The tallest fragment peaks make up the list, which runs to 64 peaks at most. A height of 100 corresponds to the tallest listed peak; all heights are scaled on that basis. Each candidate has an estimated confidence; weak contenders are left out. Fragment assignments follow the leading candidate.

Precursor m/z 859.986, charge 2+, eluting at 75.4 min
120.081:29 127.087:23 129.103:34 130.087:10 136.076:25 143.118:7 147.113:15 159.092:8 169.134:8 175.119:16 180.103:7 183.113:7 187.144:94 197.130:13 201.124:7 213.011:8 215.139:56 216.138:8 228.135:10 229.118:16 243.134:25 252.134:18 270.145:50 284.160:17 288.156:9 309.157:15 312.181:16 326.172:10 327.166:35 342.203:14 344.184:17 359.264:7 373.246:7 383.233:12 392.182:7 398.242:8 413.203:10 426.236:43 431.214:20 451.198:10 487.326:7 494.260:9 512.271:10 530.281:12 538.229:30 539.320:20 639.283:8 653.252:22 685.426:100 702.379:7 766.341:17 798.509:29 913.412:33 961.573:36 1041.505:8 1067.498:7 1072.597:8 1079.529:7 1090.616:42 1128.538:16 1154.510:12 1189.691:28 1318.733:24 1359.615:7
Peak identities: 147.113 = y1 | 359.264 = y3 | 487.326 = y4 | 685.426 = y6 | 798.509 = y7 | 961.573 = y8 | 1090.616 = y9 | 1189.691 = y10 | 1318.733 = y11 | 288.156 = b3 | 530.281 = b5 | 129.103 = y1-H2O | 130.087 = y1-NH3 | 1072.597 = y9-H2O | 270.145 = b3-H2O | 383.233 = b4-H2O | 512.271 = b5-H2O | 309.157 = int PTQ-H2O | 326.172 = int TLE-H2O | 327.166 = int PTQ | 342.203 = int LEV | 344.184 = int TLE | 392.182 = int VEY | 426.236 = int PTQV | 431.214 = int STLE | 539.320 = int PTQVI | 136.076 = imm. Y
Top hit: VSTLEVEYLPTQVIK (0.98)
Modified residues: none
Chemical formula: C79H131N17O25
Monoisotopic mass: 1717.9502 Da
Bond coverage: 10 of 14
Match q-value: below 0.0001

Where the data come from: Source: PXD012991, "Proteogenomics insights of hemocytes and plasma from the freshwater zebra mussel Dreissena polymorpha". The specimen is from Dreissena polymorpha. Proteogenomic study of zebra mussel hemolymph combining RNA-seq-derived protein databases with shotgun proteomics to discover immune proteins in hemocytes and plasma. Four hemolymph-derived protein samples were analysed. Proteolysis was carried out with trypsin. The experiment used Q Exactive as its mass spectrometer.